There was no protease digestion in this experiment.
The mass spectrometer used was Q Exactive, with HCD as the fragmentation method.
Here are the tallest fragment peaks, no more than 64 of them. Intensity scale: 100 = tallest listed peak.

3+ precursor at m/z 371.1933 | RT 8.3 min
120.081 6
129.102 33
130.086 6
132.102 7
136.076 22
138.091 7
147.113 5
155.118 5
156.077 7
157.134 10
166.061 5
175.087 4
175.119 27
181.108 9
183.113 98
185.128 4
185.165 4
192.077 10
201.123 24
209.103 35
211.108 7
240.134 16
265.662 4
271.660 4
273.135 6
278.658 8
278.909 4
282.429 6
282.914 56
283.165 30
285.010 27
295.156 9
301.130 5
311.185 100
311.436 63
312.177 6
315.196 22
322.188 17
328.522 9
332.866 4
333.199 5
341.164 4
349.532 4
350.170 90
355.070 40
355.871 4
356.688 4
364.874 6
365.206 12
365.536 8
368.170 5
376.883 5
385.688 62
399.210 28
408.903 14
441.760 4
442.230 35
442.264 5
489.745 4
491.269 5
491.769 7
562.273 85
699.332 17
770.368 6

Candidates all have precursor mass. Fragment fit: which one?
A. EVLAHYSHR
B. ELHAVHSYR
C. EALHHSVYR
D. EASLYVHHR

Candidate A. Count of matched b and y ions: 10 for A, 3 for B, 2 for C and 3 for D.

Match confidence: high
Ions assigned: 175.119 is y1; 312.177 is y2; 399.210 is y3; 562.273 is y4; 699.332 is y5; 350.170 is y5(2+); 770.368 is y6; 385.688 is y6(2+); 442.230 is y7(2+); 295.156 is y7(3+); 491.769 is y8(2+); 341.164 is y5-H2O(2+); 211.108 is b2-H2O; 201.123 is a2; 322.188 is int LAH; 136.076 is imm(Y)